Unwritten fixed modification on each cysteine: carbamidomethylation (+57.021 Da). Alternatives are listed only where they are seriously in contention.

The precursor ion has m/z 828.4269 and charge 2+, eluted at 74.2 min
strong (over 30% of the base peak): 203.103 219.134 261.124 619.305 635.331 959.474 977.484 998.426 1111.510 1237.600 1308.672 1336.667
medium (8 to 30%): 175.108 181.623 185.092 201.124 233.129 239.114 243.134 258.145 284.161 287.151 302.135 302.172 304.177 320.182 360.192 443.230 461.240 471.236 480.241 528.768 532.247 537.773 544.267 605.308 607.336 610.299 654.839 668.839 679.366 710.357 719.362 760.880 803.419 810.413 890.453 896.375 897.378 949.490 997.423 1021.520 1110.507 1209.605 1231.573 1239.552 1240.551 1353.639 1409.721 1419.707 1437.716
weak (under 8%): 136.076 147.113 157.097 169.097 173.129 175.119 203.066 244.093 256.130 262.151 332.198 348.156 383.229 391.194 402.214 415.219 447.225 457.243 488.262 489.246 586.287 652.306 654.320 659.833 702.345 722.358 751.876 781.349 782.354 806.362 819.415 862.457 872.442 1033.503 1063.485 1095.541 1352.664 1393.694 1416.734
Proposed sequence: FRPSFPASSPYVTTV
Confidence in the match: very high, 99%
PTMs: none
Elemental formula: C78H114N18O22
Precursor mass error: +2.3 ppm
Share of listed intensity explained: 70%
Backbone bonds with an ion: 10 of 14
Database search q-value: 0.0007
Peptide ends: one end was not made by the enzyme
Order not fixed by the main ion series: F1-R2, P3-S4, P6-A7, T14-V15
Peak identities: 136.076 = imm. Y, 157.097 = int PS-28, 169.097 = int PA, 175.108 = int TT-28, 185.092 = int PS, 201.124 = y2-18, 203.103 = int TT, 219.134 = y2, 233.129 = int PY-28, 256.130 = int PAS, 261.124 = int PY, 287.151 = b2-17, 302.172 = y3-18, 304.177 = b2, 320.182 = y3, 348.156 = int SPY, 360.192 = int PYV, 402.214 = b7^2, 447.225 = int SPYV, 461.240 = int PYVT, 471.236 = b4-17, 480.241 = b9-18^2, 488.262 = b4, 489.246 = b9^2, 528.768 = b10-18^2, 537.773 = b10^2, 607.336 = a5, 610.299 = b11-18^2, 619.305 = b11^2, 635.331 = b5, 659.833 = b12-18^2, 668.839 = b12^2, 679.366 = y6, 710.357 = b13-18^2, 719.362 = b13^2, 760.880 = b14-18^2, 803.419 = b7, 819.415 = parent-18^2, 862.457 = a8, 872.442 = b8-18, 890.453 = b8, 949.490 = a9, 959.474 = b9-18, 977.484 = b9, 1021.520 = y10, 1209.605 = a11, 1237.600 = b11, 1308.672 = a12, 1336.667 = b12, 1352.664 = y13, 1409.721 = a13, 1419.707 = b13-18, 1437.716 = b13

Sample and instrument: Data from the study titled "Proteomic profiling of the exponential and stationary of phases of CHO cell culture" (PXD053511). This one is from Cricetulus griseus. Sample conditions: strain: CHO-K1GS (non-antibody producing); material: cell pellet; medium: CD FortiCHO with 4 mM L-glutamine; treatment: cycloheximide before harvest; dose: 100 µg/ml for 5 min; time: 96 h (exponential phase). Proteolytic enzyme: trypsin. Fragment spectra were generated by HCD and measured on Orbitrap Eclipse.